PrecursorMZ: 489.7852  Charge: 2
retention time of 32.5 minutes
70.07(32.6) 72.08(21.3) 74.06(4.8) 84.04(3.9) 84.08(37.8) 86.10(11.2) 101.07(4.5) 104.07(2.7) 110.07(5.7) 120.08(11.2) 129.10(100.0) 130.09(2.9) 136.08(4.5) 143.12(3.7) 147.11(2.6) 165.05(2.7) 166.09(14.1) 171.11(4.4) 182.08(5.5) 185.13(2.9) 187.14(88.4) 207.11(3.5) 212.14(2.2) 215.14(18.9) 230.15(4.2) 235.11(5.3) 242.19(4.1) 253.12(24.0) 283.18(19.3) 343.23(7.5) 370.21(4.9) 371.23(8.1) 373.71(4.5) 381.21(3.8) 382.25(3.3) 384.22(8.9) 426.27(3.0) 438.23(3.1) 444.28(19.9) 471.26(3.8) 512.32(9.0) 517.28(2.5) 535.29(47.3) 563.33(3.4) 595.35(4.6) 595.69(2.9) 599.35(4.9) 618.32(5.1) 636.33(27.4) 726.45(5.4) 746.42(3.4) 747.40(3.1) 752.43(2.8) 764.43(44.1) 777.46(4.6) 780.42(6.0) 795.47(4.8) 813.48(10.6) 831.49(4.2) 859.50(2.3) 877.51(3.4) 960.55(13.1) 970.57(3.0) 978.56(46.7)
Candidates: {"TLKTPGKSF": "99%"}
Elemental formula: C45H75N11O13
Calculated monoisotopic mass: 977.5546 Da
Precursor mass error: +1.3 ppm
Cleavages seen: 8 of 8
Source protein: Tyrosine-protein phosphatase non-receptor type 22 (PTPN22, Q9Y2R2)
Residues: 738-746
Species: Homo sapiens
Fragment assignments:
70.07(32.6)[immonium P] 72.08(21.3)[?] 74.06(4.8)[a1] 84.04(3.9)[?] 84.08(37.8)[immonium K-17] 86.10(11.2)[immonium L/I] 101.07(4.5)[?] 104.07(2.7)[?] 110.07(5.7)[?] 120.08(11.2)[immonium F] 129.10(100.0)[?] 130.09(2.9)[?] 136.08(4.5)[?] 143.12(3.7)[?] 147.11(2.6)[?] 165.05(2.7)[?] 166.09(14.1)[y1] 171.11(4.4)[?] 182.08(5.5)[?] 185.13(2.9)[?] 187.14(88.4)[a2] 207.11(3.5)[?] 212.14(2.2)[internal KT-18] 215.14(18.9)[b2] 230.15(4.2)[internal KT] 235.11(5.3)[y2-18] 242.19(4.1)[internal LK] 253.12(24.0)[y2] 283.18(19.3)[internal PGK] 343.23(7.5)[b3] 370.21(4.9)[internal PGKS] 371.23(8.1)[?] 373.71(4.5)[y7-18^2] 381.21(3.8)[y3] 382.25(3.3)[?] 384.22(8.9)[internal KTPG] 426.27(3.0)[b4-18] 438.23(3.1)[y4] 444.28(19.9)[b4] 471.26(3.8)[?] 512.32(9.0)[?] 517.28(2.5)[y5-18] 535.29(47.3)[y5] 563.33(3.4)[?] 595.35(4.6)[?] 595.69(2.9)[?] 599.35(4.9)[?] 618.32(5.1)[y6-18] 636.33(27.4)[y6] 726.45(5.4)[b7] 746.42(3.4)[y7-18] 747.40(3.1)[y7-17] 752.43(2.8)[?] 764.43(44.1)[y7] 777.46(4.6)[?] 780.42(6.0)[?] 795.47(4.8)[b8-18] 813.48(10.6)[b8] 831.49(4.2)[?] 859.50(2.3)[y8-18] 877.51(3.4)[y8] 960.55(13.1)[?] 970.57(3.0)[?] 978.56(46.7)[p]

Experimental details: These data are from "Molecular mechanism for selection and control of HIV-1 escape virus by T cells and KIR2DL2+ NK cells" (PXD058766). The study covers Homo sapiens and Human immunodeficiency virus 1. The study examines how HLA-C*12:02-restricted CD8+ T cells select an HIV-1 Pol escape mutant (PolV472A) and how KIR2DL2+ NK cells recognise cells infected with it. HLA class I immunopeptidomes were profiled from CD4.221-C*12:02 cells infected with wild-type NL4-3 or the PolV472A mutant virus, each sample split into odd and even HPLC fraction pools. The sample: strain: CD4.221-C*12:02; material: B lymphoblastoid cells; treatment: HIV-1 NL4-3 PolV472A infection; genotype: virus Pol V472A mutant; time: 3 days post infection; extract: HLA class I peptides (W6/32 immunoprecipitation); fraction: even fraction pool. No protease was used to prepare these peptides. The instrument used was Q Exactive HF.